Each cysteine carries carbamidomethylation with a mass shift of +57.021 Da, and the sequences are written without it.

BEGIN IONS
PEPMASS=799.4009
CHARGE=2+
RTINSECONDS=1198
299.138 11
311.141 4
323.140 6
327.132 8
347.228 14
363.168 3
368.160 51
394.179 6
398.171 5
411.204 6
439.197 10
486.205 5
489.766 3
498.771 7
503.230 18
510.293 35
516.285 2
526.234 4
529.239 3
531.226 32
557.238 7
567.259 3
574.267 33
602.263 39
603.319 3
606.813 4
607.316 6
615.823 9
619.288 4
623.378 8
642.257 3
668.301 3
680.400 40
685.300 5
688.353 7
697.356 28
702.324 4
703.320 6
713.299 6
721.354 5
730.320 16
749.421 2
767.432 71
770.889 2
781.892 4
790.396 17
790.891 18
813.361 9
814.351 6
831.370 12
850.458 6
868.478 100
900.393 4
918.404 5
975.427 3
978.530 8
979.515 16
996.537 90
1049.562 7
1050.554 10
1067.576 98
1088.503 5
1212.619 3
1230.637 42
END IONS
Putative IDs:
1. GFYYAQTSGIYTVK	99%
Mods: none
Formula: C76H108N16O22
Precursor error: +3.0 ppm
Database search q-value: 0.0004
Stretches of unproven order: T12-K14
Annotation:
y3+ 347.228
y4+ 510.293
y5+ 623.378
y6+ 680.400
y7+ 767.432
y8+ 868.478
y9+ 996.537
y9++ 498.771
y10+ 1067.576
y11+ 1230.637
y11++ 615.823
y12++ 697.356
y13++ 770.889
b3+ 368.160
b4+ 531.226
b5+ 602.263
b6+ 730.320
b7+ 831.370
b8+ 918.404
b9+ 975.427
b10+ 1088.503
y7-H2O+ 749.421
y9-H2O+ 978.530
y9-NH3+ 979.515
y9-H2O++ 489.766
y10-H2O+ 1049.562
y10-NH3+ 1050.554
y11-H2O+ 1212.619
y11-H2O++ 606.813
y11-NH3++ 607.316
y12-H2O++ 688.353
b6-NH3+ 713.299
b7-H2O+ 813.361
b7-NH3+ 814.351
b8-H2O+ 900.393
a4+ 503.230
a5+ 574.267
a6+ 702.324
parent-H2O++ 790.396
parent-NH3++ 790.891
int(YY-CO) 299.138
int(FY) 311.141
int(YY) 327.132
int(YAQ) 363.168
int(YYA) 398.171
int(YYAQ) 526.234

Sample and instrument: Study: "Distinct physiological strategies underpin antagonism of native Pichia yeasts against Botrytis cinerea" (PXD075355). The study's record names Pichia kudriavzevii and Pichia kluyveri. Digestion protease: trypsin. MS used: timsTOF Pro.